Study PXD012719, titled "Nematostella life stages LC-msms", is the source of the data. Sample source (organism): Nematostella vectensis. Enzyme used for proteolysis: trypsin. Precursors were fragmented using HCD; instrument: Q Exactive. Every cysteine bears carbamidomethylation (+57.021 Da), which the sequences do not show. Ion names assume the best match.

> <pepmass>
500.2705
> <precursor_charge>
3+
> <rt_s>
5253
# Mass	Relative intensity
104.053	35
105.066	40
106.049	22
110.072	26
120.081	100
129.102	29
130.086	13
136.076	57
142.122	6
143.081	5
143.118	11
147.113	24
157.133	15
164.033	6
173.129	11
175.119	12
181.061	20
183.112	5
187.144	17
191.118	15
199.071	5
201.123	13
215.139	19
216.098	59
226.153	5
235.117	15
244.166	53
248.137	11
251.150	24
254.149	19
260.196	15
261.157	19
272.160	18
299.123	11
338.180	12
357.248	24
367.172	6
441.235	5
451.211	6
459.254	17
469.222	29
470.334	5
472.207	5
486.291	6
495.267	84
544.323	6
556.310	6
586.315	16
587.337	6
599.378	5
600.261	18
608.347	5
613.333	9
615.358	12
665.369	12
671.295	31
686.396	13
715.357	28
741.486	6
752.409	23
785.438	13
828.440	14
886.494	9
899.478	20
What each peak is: 147.113 y1 +K, 261.157 y2 +N, 495.267 y4 +PH, 248.137 y4(2+), 608.347 y5 +I, 665.369 y6 +G, 752.409 y7 +S, 899.478 y8 +F, 216.098 b2 +SQ, 129.102 y1-H2O, 130.086 y1-NH3, 441.235 y8-H2O(2+), 199.071 b2-NH3, 254.149 LSA-H2O internal, 272.160 LSA internal, 110.072 imm. H, 120.081 imm. F
Best hit: SQLSALFSGIPHNK (confident, 99%)
Modifications: none
Theoretical neutral mass: 1497.7940 Da
Precursor mass error: -2.9 ppm
Matched intensity: 39%
Bond coverage: 8 of 13
Protein: Uncharacterized protein (NEMVEDRAFT_v1g247082, A7SSA0)
Residues: 410-423
Protein's organism: Nematostella vectensis
Another precursor seems to contribute: HLSMMALENDLPK (3+, m/z 500.25): 244.166 y2, 251.150 b2, 338.180 b3, 357.248 y3, 469.222 b4, 586.315 y5, 600.261 b5, 715.357 y6